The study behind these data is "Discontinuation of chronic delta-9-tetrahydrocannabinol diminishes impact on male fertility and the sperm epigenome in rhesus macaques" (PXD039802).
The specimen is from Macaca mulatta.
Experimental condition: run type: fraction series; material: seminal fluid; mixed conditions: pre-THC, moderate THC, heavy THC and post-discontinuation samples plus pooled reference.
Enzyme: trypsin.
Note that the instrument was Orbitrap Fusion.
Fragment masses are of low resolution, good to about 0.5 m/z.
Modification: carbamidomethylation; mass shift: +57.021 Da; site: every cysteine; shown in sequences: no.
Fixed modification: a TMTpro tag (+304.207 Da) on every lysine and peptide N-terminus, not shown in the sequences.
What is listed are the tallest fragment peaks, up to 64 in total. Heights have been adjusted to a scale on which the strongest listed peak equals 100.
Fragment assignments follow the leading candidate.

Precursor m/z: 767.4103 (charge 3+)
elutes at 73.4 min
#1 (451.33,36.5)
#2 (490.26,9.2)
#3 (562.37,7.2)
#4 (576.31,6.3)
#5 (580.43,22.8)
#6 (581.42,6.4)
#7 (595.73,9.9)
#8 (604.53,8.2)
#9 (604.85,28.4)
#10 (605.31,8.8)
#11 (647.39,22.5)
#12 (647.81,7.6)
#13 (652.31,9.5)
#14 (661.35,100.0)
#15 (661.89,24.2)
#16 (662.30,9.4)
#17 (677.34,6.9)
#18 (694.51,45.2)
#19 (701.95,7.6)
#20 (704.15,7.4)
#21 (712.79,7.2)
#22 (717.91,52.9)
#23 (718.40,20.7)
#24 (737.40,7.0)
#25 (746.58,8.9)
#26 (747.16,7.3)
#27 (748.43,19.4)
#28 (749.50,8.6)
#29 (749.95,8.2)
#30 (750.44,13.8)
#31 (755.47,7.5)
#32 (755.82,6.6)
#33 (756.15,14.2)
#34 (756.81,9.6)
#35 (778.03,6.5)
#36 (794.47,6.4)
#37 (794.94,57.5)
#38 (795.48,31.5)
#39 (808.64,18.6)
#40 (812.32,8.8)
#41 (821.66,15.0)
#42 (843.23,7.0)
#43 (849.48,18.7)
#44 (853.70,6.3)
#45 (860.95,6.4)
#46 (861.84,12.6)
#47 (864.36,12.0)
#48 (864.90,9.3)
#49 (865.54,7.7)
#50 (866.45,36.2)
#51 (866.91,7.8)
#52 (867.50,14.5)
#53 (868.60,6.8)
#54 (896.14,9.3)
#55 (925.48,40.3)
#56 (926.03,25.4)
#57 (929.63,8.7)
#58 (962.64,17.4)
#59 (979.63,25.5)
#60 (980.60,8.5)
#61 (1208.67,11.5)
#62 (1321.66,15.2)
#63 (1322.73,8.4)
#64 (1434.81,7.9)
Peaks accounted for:
y1 451.33
y6 2+ 490.26
y2-NH3 562.37
b10-H2O 2+ 652.31
b10 2+ 661.35
b12-H2O 2+ 750.44
b6 849.48
b14 2+ 861.84
b15 2+ or y15 2+ 925.48
y6 979.63
y6 isotope 980.60
b10 1321.66
b10 isotope 1322.73
Sequences that fit:
  FGGLLGPMDEPVGM(ox)QK [0.55]
  FGGLLGPM(ox)DEPVGMQK [0.10]
  RLNEGSSAMANGVEEK [0.10]
  FGGLLGPMDEP(ox)VGMQK [0.10]